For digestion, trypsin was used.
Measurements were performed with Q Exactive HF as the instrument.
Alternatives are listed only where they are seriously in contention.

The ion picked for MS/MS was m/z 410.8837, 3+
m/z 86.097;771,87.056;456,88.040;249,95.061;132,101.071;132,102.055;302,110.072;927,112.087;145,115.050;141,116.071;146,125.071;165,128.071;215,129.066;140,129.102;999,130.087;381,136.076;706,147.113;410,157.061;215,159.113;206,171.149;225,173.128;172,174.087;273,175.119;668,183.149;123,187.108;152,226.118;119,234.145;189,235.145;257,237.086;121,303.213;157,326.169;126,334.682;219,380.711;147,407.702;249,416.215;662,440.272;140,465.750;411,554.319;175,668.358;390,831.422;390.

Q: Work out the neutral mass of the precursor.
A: 1229.629 Da, obtained as 3 × (m/z − 1.00728).

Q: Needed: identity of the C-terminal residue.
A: R (arginine).

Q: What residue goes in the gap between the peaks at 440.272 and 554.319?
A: Gap: 114.047 | Match: asparagine (N) | Residue mass: 114.043

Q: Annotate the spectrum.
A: 175.119 (y(1)+), 303.213 (y(2)+), 440.272 (y(3)+), 554.319 (y(4)+), 668.358 (y(5)+), 334.682 (y(5)++), 831.422 (y(6)+), 416.215 (y(6)++), 465.750 (y(7)++), 326.169 (y(5)-NH3++), 407.702 (y(6)-NH3++), 87.056 (a(1)+), 174.087 (a(2)+), 159.113 (int(SV-CO)), 187.108 (int(SV)), 110.072 (imm. H), 112.087 (imm. R-NH3), 136.076 (imm. Y)

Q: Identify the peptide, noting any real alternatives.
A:
- NSVVYNNHKR, probability 99%

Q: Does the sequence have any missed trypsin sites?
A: 1 (after K9).